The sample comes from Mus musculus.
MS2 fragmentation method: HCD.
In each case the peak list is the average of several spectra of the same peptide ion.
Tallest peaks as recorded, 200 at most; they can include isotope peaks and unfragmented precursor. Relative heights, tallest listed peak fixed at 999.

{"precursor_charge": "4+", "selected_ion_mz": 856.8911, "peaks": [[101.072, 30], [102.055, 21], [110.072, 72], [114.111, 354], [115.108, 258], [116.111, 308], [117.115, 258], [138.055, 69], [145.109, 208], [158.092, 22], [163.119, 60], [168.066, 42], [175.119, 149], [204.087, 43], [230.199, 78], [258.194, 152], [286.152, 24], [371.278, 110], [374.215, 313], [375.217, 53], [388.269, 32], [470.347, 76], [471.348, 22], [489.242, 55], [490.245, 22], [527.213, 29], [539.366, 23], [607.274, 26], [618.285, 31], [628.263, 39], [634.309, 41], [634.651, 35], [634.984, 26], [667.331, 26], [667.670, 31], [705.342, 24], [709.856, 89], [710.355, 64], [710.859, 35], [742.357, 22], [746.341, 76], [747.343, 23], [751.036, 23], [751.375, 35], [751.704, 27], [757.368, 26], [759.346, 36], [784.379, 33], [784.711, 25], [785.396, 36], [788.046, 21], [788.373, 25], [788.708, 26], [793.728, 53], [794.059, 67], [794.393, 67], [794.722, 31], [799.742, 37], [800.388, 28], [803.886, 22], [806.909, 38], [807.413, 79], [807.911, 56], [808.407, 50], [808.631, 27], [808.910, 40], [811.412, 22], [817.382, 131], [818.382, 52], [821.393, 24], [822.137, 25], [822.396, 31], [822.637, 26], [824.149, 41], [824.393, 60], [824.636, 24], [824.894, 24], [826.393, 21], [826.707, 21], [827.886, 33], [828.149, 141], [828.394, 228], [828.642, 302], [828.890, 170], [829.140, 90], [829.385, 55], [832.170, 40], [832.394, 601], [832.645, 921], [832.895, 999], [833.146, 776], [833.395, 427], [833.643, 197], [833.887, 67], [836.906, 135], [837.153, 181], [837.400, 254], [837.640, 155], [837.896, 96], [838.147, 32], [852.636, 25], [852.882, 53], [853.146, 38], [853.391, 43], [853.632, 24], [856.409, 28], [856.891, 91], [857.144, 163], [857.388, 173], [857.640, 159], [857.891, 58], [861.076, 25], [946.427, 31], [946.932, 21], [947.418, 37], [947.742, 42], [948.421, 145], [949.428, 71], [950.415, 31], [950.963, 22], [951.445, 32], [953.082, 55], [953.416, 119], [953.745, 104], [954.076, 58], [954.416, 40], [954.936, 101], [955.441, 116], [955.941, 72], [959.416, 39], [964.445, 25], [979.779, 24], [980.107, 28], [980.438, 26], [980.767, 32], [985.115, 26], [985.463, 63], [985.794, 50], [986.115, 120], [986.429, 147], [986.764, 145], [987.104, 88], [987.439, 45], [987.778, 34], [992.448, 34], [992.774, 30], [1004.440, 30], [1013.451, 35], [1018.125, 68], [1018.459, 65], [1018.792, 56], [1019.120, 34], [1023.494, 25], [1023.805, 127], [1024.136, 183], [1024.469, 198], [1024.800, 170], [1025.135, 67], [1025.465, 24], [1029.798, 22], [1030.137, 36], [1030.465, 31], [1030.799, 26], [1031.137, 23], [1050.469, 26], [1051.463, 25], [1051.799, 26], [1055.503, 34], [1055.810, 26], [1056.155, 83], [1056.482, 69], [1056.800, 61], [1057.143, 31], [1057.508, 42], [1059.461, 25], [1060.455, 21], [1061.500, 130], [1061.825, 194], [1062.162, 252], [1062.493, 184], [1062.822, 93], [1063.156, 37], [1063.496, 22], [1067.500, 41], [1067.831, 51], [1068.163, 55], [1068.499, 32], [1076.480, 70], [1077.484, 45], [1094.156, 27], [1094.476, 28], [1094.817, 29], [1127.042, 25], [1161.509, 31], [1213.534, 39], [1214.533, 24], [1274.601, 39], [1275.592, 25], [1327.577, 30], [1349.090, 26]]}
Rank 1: [iTRAQ4plex]-LLVSMC[Carbamidomethyl]QGNRDERQS[Phospho]VNHQMAQEDAQR, moderate; or [iTRAQ4plex]-LLVS[Phospho]MC[Carbamidomethyl]QGNRDERQSVNHQMAQEDAQR, very weak
Protein's organism: Mus musculus
Ion assignments, taking the likeliest candidate: imm Q (101.072) | imm E (102.055) | imm H (110.072) | reporter ion (114.111) | reporter ion (115.108) | reporter ion (116.111) | reporter ion (117.115) | cleaved tag (145.109) | y1-NH3 (158.092) | y1 (175.119) | a1 (230.199) | b1 (258.194) | y2-NH3 (286.152) | b2 (371.278) | y3 (374.215) | y3 M+1 (375.217) | b3 (470.347) | b3 M+1 (471.348) | y4 (489.242) | y4 M+1 (490.245) | b4-H2O (539.366) | y10++ (607.274) | y5 (618.285) | b11++ (709.856) | b11++ M+1 (710.355) | b11++ M+2 (710.859) | y6 (746.341) | y6 M+1 (747.343) | y7 (817.382) | y7 M+1 (818.382) | parent-H3PO4++++ (832.394) | parent-H3PO4++++ M+1 (832.645) | parent-H3PO4++++ M+2 (832.895) | parent-H3PO4++++ M+3 (833.146) | parent-NH3++++ (852.636) | parent-NH3++++ M+1 (852.882) | parent-NH3++++ M+2 (853.146) | parent-NH3++++ M+3 (853.391) | parent++++ (856.891) | parent++++ M+1 (857.144) | parent++++ M+2 (857.388) | parent++++ M+3 (857.640) | y8 (948.421) | y8 M+1 (949.428) | b15-H3PO4++ (950.963) | y16-H3PO4++ (954.936) | y16-H3PO4++ M+1 (955.441) | y16-H3PO4++ M+2 (955.941) | y9-NH3 (1059.461) | y9-NH3 M+1 (1060.455) | y9 (1076.480) | y9 M+1 (1077.484) | y10 (1213.534) | y10 M+1 (1214.533) | y11 (1327.577)